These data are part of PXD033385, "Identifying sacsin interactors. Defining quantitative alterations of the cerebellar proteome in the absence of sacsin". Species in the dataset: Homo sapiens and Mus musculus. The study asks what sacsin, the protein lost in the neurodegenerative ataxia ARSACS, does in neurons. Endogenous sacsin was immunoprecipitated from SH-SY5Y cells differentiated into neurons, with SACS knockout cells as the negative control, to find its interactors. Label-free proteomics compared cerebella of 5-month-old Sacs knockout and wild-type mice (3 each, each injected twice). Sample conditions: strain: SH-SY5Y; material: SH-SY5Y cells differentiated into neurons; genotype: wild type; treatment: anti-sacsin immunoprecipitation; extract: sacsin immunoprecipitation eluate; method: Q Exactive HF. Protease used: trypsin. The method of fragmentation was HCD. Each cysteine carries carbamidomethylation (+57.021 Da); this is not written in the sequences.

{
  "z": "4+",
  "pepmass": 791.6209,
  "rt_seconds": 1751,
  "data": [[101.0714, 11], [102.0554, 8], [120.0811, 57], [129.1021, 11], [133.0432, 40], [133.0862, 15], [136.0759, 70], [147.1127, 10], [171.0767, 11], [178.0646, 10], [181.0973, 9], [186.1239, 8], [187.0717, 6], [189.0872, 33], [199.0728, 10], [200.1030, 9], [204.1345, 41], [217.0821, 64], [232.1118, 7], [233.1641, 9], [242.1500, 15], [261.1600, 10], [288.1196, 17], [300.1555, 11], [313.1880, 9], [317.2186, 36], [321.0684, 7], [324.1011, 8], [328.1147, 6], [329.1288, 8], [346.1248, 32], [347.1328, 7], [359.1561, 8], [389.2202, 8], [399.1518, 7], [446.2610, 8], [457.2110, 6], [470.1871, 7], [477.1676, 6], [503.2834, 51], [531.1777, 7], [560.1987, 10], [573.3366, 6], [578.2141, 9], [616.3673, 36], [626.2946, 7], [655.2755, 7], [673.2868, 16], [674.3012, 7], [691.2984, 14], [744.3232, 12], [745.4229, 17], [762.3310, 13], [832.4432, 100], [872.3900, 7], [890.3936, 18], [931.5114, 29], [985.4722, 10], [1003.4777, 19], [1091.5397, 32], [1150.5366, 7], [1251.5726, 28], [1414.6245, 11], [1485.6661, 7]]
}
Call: SEEMTLAQLFLQSEAAYCCVSELGELGK, 99%
PTMs: only the fixed ones
Mass error: -0.5 ppm
Intensity explained: 88%
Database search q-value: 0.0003
Measured neutral mass: 3162.454 Da
Identified fragments:
mz,ion
832.4432,y8
136.0759,Imm-Y
217.0821,b2
120.0811,Imm-F
503.2834,y5
204.1345,y2
133.0432,Imm-C(cam)
616.3673,y6
317.2186,y3
189.0872,a2
1091.5397,y10
346.1248,b3
931.5114,y9
1251.5726,y11
1003.4777,b9
890.3936,b8
288.1196,internal SEA
673.2868,b6-H2O
242.1500,internal QL
691.2984,b6
762.3310,b7
744.3232,b7-H2O
101.0714,Imm-Q
129.1021,y1-H2O
300.1555,internal ELG
1414.6245,y12
261.1600,internal LF
147.1127,y1
199.0728,b2-H2O
560.1987,b5-H2O
985.4722,b9-H2O
200.1030,internal AQ
313.1880,internal LAQ
578.2141,b5
233.1641,internal LF-CO
446.2610,y4
389.2202,internal QLF
102.0554,Imm-E
186.1239,y2-H2O
359.1561,internal SEAA
324.1011,internal YC
626.2946,y11^2+
1150.5366,b10
872.3900,b8-H2O
321.0684,internal CC
1485.6661,y13
477.1676,b4
328.1147,b3-H2O
187.0717,internal GE